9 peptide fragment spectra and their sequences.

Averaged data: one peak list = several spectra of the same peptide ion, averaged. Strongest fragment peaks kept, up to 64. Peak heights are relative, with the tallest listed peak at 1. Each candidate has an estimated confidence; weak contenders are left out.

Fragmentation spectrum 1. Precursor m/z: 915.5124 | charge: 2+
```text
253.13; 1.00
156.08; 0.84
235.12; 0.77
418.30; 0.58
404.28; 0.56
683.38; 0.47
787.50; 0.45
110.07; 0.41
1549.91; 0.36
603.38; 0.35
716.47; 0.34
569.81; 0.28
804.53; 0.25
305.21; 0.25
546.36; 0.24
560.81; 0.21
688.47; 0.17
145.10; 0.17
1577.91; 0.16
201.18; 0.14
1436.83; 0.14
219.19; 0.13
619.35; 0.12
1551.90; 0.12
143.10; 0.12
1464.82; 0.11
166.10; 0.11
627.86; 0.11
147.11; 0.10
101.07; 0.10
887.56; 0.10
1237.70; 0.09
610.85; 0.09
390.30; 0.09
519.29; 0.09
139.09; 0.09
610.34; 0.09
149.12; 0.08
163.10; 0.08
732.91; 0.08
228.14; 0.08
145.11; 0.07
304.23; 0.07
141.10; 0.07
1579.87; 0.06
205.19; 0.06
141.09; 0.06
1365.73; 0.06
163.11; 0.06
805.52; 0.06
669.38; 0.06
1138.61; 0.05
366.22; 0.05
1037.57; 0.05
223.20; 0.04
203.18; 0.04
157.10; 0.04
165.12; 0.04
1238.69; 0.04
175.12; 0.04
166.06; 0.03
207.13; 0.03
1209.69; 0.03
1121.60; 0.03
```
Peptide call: (itraq8)-RGDYLGATVQVIPH
How sure: firm
Close rivals: nothing close
Assignments:
156.08	y1
253.13	y2
366.22	y3
1037.57	b7
519.29	b7++
1138.61	b8
569.81	b8++
1237.70	b9
619.35	b9++
1365.73	b10
683.38	b10++
1464.82	b11
732.91	b11++
1577.91	b12
235.12	y2-H2O
1121.60	b8-NH3
560.81	b8-H2O++
610.34	b9-H2O++
1209.69	a9
1436.83	a11
1549.91	a12
101.07	imm(Q)
110.07	imm(H)
305.21	intact tag
610.85	b9-H2O++ isotope
1238.69	b9 isotope

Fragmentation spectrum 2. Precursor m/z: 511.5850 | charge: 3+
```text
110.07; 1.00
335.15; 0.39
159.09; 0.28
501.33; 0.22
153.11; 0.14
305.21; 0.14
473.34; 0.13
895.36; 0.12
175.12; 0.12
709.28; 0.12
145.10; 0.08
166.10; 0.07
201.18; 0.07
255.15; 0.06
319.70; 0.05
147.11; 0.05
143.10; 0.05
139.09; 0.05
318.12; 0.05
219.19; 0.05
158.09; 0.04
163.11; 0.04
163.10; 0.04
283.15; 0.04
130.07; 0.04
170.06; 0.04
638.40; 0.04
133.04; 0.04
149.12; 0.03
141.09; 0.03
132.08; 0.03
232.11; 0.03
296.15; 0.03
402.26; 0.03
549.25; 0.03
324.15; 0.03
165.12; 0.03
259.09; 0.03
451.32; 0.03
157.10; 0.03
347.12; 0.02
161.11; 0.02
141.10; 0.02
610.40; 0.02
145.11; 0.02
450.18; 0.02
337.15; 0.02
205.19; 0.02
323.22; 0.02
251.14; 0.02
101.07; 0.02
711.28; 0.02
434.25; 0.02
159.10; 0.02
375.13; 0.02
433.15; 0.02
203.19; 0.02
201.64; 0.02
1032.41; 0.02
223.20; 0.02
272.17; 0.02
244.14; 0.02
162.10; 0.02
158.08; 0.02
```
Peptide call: (itraq8)-PVHWC(cam)VDC(cam)R
How sure: firm
Close rivals: nothing close
Assignments:
175.12	y1
335.15	y2
450.18	y3
549.25	y4
709.28	y5
895.36	y6
1032.41	y7
402.26	b1
501.33	b2
638.40	b3
319.70	b3++
158.09	y1-NH3
318.12	y2-NH3
433.15	y3-NH3
473.34	a2
610.40	a3
296.15	HW-CO internal
324.15	HW internal
347.12	WC(cam) internal
375.13	C(cam)VD internal
110.07	imm(H)
133.04	imm(C(cam))
159.09	imm(W)
305.21	intact tag

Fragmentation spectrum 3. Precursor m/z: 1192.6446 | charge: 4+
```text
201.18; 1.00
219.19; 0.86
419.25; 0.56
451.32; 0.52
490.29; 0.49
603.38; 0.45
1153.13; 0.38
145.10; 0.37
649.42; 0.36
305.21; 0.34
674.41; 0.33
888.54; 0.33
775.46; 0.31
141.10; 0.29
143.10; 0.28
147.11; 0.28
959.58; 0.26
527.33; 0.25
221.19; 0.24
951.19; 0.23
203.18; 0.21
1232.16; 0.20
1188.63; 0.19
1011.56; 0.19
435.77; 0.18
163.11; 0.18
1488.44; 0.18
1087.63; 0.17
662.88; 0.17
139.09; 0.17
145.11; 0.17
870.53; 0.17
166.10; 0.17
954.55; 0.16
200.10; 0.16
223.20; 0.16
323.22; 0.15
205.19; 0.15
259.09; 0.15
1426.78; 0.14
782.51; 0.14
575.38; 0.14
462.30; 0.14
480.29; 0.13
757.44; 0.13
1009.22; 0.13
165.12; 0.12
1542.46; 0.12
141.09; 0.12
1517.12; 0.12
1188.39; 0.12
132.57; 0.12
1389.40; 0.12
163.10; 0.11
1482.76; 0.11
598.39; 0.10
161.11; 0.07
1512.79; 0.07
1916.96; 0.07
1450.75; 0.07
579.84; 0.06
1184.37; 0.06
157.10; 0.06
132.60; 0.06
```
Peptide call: (itraq8)-NALATIAQAQEESLGDNK(itraq8)PADDLLNLEGVDRDLAFK(itraq8)
How sure: good
Close rivals: nothing close
Assignments:
451.32	y1
598.39	y2
782.51	y4
527.33	y6++
662.88	y9++
1011.56	y15++
1153.13	y18++
951.19	y20+++
1426.78	y34+++
419.25	b1
490.29	b2
603.38	b3
674.41	b4
775.46	b5
888.54	b6
959.58	b7
1087.63	b8
1916.96	b16
1232.16	b18++
757.44	b5-H2O
870.53	b6-H2O
462.30	a2
575.38	a3
1188.39	precursor-NH3++++
157.10	GV internal
200.10	AQ internal
259.09	EE internal
305.21	intact tag
1188.63	precursor-NH3++++ isotope

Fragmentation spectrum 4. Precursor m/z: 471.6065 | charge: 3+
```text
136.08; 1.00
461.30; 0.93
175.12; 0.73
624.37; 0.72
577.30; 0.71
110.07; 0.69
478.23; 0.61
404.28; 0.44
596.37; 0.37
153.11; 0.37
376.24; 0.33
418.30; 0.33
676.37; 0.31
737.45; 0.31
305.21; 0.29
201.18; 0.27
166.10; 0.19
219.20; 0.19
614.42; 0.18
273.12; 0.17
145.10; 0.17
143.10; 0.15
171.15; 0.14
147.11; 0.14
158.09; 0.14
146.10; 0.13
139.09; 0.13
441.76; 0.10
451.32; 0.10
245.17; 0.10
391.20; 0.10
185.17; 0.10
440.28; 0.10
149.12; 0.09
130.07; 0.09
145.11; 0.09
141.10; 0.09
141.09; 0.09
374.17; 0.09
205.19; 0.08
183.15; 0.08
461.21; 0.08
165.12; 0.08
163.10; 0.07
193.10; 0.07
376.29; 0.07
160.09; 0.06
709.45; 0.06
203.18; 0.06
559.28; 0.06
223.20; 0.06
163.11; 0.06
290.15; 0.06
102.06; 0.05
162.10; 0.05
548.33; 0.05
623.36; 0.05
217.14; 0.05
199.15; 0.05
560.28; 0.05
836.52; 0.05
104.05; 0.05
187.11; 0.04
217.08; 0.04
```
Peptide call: (itraq8)-VGYLVVSTDR
How sure: firm
Close rivals: nothing close
Assignments:
175.12	y1
290.15	y2
391.20	y3
478.23	y4
577.30	y5
676.37	y6
404.28	b1
461.30	b2
624.37	b3
737.45	b4
836.52	b5
158.09	y1-NH3
273.12	y2-NH3
374.17	y3-NH3
461.21	y4-NH3
559.28	y5-H2O
560.28	y5-NH3
376.29	a1
596.37	a3
709.45	a4
171.15	VV-CO internal
187.11	VS internal
199.15	VV internal
217.08	TD internal
136.08	imm(Y)
305.21	intact tag

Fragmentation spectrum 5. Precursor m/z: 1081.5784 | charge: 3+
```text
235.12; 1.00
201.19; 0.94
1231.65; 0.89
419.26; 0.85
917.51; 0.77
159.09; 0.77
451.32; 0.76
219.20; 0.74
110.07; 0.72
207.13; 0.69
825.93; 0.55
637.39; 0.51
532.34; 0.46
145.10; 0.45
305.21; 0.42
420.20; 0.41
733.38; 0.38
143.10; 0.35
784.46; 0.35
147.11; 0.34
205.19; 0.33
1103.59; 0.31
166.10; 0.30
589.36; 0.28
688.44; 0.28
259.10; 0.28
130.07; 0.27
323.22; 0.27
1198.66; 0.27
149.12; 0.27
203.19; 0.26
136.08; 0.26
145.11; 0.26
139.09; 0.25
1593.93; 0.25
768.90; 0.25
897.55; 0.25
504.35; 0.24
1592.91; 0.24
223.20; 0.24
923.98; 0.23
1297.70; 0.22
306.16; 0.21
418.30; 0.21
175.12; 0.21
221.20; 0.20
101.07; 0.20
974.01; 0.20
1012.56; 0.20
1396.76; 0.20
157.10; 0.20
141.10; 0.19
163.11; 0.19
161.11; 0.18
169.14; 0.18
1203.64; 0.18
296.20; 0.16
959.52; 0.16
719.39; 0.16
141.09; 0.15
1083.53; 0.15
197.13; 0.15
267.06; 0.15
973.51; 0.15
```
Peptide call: (itraq8)-NIGVNDWQPHANPVVVWDIFGEK(itraq8)
How sure: firm
Close rivals: nothing close
Assignments:
451.32	y1
637.39	y3
784.46	y4
897.55	y5
1012.56	y6
1198.66	y7
1297.70	y8
1396.76	y9
1592.91	y11
419.26	b1
532.34	b2
589.36	b3
688.44	b4
917.51	b6
1103.59	b7
1231.65	b8
733.38	b10++
768.90	b11++
825.93	b12++
923.98	b14++
973.51	b15++
504.35	a2
1203.64	a8
157.10	GV internal
169.14	PV-CO internal
197.13	PV internal
207.13	PH-CO internal
235.12	PH internal
296.20	PVV internal
306.16	PHA internal
420.20	PHAN internal
101.07	imm(Q)
110.07	imm(H)
159.09	imm(W)
305.21	intact tag
974.01	b15++ isotope
1593.93	y11 isotope

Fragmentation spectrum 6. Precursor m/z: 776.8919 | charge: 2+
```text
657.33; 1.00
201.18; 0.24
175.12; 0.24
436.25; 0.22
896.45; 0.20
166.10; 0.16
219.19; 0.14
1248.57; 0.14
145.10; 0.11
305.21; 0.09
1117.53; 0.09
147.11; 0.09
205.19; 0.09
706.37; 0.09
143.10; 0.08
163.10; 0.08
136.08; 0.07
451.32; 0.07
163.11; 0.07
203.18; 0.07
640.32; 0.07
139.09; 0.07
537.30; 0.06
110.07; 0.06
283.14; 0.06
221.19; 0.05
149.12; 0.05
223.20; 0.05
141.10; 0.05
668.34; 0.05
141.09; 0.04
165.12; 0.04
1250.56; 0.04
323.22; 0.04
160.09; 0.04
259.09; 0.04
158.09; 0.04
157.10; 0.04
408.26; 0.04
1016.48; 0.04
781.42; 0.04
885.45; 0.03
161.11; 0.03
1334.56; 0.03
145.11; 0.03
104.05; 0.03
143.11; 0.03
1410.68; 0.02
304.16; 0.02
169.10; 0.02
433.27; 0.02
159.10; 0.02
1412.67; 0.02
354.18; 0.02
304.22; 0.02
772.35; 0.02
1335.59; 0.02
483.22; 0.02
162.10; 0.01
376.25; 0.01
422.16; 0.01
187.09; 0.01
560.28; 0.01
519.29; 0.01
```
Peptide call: (itraq8)-MTMLDPANAER
How sure: firm
Close rivals: nothing close
Assignments:
175.12	y1
304.16	y2
560.28	y5
657.33	y6
772.35	y7
885.45	y8
1016.48	y9
1117.53	y10
436.25	b1
537.30	b2
668.34	b3
781.42	b4
896.45	b5
158.09	y1-NH3
640.32	y6-NH3
519.29	b2-H2O
408.26	a1
141.10	PA-CO internal
169.10	PA internal
283.14	PAN internal
354.18	PANA internal
483.22	PANAE internal
104.05	imm(M)
305.21	intact tag

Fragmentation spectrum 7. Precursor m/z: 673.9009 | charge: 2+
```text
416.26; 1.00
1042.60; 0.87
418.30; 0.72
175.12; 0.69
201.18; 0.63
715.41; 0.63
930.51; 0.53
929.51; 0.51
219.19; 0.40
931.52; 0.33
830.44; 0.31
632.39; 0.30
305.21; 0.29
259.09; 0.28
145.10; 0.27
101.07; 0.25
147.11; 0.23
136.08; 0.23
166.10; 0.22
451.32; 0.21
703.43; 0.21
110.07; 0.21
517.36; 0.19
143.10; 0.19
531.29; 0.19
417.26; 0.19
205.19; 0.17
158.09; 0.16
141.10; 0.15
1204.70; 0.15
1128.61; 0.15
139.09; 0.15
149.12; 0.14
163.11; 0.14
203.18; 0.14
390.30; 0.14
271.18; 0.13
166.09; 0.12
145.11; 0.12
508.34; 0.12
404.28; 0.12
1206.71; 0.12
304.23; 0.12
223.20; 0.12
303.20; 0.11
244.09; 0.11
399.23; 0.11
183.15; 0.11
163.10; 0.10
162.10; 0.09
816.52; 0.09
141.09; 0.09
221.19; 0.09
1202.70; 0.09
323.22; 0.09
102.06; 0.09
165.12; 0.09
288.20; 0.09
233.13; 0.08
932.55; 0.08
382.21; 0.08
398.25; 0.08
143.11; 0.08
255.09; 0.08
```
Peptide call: (itraq8)-LVDAIN(deam)QLR
How sure: firm
Close rivals: nothing close
Assignments:
175.12	y1
288.20	y2
416.26	y3
531.29	y4
715.41	y6
830.44	y7
929.51	y8
418.30	b1
517.36	b2
632.39	b3
703.43	b4
816.52	b5
158.09	y1-NH3
271.18	y2-NH3
398.25	y3-H2O
399.23	y3-NH3
390.30	a1
244.09	N(deam)Q internal
101.07	imm(Q)
305.21	intact tag
417.26	y3 isotope
930.51	y8 isotope
931.52	y8 2nd isotope

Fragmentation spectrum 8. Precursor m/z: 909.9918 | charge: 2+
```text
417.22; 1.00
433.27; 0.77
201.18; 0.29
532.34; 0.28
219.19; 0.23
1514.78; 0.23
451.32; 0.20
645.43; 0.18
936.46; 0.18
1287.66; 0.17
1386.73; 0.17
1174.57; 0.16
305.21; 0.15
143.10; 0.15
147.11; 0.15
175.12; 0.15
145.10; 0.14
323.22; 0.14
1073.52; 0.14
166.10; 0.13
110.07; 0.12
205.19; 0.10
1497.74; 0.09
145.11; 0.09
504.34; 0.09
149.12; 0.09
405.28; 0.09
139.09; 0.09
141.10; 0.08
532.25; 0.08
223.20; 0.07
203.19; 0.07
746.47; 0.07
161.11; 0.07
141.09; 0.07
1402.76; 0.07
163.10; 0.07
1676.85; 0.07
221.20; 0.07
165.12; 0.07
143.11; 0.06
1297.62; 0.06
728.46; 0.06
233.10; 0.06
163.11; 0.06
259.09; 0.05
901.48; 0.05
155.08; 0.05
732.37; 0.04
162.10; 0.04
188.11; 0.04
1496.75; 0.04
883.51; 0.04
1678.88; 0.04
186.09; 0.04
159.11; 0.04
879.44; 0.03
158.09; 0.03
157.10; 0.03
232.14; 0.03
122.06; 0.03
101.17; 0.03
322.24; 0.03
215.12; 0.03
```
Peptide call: (itraq8)-QVLTHGFTVDGQGR
How sure: firm
Close rivals: nothing close
Assignments:
175.12	y1
232.14	y2
417.22	y4
532.25	y5
732.37	y7
879.44	y8
936.46	y9
1073.52	y10
1174.57	y11
1287.66	y12
1386.73	y13
433.27	b1
532.34	b2
645.43	b3
746.47	b4
1402.76	b10
158.09	y1-NH3
215.12	y2-NH3
728.46	b4-H2O
405.28	a1
504.34	a2
901.48	precursor-NH3++
186.09	GQ internal
110.07	imm(H)
305.21	intact tag

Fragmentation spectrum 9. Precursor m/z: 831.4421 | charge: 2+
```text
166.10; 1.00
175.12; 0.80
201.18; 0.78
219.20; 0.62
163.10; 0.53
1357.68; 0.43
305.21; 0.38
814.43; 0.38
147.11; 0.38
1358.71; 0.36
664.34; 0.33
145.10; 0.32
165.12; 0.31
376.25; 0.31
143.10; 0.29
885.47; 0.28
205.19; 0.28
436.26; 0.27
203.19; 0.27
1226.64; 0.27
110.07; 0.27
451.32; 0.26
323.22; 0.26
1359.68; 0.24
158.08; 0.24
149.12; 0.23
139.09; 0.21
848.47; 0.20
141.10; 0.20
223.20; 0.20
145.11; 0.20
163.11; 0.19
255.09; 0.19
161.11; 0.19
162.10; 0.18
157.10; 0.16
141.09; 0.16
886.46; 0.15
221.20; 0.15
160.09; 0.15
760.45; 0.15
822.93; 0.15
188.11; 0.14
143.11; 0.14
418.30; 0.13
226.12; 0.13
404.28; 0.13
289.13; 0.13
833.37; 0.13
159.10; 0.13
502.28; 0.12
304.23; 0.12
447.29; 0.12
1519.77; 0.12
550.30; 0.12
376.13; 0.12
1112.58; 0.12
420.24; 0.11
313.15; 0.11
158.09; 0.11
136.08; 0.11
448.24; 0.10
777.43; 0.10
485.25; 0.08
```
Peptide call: (itraq8)-MNNIAPQSPVMR
How sure: firm
Close rivals: nothing close
Assignments:
175.12	y1
502.28	y4
814.43	y7
885.47	y8
1112.58	y10
1226.64	y11
436.26	b1
550.30	b2
664.34	b3
777.43	b4
848.47	b5
158.09	y1-NH3
289.13	y2-NH3
485.25	y4-NH3
822.93	precursor-NH3++
313.15	PQS internal
305.21	intact tag
886.46	y8 isotope

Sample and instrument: Material from Escherichia coli was analysed. Acquired with HCD fragmentation.